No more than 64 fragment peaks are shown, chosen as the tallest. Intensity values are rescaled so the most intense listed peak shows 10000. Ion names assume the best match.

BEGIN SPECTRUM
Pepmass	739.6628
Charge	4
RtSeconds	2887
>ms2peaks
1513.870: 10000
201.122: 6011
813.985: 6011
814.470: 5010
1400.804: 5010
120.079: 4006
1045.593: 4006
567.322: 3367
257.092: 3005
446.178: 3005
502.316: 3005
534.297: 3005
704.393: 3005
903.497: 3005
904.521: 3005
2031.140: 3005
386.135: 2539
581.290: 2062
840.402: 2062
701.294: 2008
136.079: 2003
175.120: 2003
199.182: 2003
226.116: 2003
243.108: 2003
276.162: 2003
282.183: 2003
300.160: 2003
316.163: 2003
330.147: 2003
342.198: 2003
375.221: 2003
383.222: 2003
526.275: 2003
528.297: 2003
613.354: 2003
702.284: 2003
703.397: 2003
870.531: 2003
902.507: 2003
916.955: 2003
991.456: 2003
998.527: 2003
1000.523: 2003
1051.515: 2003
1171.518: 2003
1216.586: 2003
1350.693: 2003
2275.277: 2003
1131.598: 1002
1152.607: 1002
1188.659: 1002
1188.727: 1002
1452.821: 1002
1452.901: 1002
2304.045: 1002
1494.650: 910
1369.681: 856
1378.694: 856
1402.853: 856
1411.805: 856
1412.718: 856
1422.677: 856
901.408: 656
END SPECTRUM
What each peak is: 175.120 (y1 +R), 1400.804 (y12), 1513.870 (y13 +L), 813.985 (y14 2+ +L), 870.531 (y15 2+ +L), 2031.140 (y18 +GSF), 2275.277 (y20 +PF), 567.322 (b6), 1216.586 (b12), 1411.805 (y26-H2O 2+), 1051.515 (b11-H2O), 201.122 (a2), 282.183 (internal PAL), 300.160 (internal GLE), 120.079 (imm. F)
Hits:
  DLGPALNPFGSFLLLQGLETLSLRVER: fairly high
Mods: none
Theoretical neutral mass: 2954.6229 Da
Error: -0.3 ppm
Intensity explained: 35%
Cleavages seen: 8 of 26
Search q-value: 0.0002
Precursor neutral mass: 2954.622 Da

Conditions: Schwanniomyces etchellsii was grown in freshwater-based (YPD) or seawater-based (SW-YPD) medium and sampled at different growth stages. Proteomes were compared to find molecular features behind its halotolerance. Sample conditions: organism: Schwanniomyces etchellsii; strain: CECT 11406; material: yeast cells. Protein cleavage by trypsin. The instrument in this experiment was TripleTOF 6600+.